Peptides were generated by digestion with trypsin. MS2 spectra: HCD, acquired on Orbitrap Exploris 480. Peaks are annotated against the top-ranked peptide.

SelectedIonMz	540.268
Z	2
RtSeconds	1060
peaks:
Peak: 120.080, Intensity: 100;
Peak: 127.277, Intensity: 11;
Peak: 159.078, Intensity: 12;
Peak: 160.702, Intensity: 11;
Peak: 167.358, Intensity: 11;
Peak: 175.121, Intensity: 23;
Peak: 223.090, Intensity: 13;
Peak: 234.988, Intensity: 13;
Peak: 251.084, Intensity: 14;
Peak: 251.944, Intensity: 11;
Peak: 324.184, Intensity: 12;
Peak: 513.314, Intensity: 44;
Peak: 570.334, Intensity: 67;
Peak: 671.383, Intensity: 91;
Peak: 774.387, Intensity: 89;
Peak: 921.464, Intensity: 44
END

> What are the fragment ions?
| m/z | ion |
|---|---|
| 175.12 | y1+ |
| 513.31 | y4+ |
| 570.33 | y5+ |
| 671.38 | y6+ |
| 774.39 | y7+ |
| 921.46 | y8+ |
| 159.08 | b2+ |
| 223.09 | internal FC-CO |
| 251.08 | internal FC |
| 120.08 | F immonium |

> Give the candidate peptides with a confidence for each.
GTFCTGPQIR
ID confidence: 0.99

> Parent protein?
Aquaporin family protein (CPZ25_002935, A0A4P9CCX4), residues 119 to 128.

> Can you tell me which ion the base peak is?
Peak at m/z 120.080, assigned F immonium: the immonium ion of phenylalanine.